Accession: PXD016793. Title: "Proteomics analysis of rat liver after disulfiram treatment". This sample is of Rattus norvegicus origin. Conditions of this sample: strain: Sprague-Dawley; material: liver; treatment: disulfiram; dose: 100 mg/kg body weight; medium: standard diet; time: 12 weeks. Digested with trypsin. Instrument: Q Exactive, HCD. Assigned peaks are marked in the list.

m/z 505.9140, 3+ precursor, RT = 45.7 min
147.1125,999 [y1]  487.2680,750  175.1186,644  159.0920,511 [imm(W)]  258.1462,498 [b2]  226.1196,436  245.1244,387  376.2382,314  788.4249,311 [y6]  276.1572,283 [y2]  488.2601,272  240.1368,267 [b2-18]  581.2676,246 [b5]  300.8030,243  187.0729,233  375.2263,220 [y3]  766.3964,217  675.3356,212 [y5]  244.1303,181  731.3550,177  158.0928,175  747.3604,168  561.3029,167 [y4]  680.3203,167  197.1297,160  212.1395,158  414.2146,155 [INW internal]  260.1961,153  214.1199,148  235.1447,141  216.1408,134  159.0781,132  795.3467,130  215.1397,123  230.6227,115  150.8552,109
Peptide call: KEGEHM[Oxidation]INWVEK (99%)
Modifications: oxidation on M6
Theoretical neutral mass: 1514.7188 Da
Precursor mass error: +0.9 ppm
Matched intensity: 40%
Observed mass: 1514.720 Da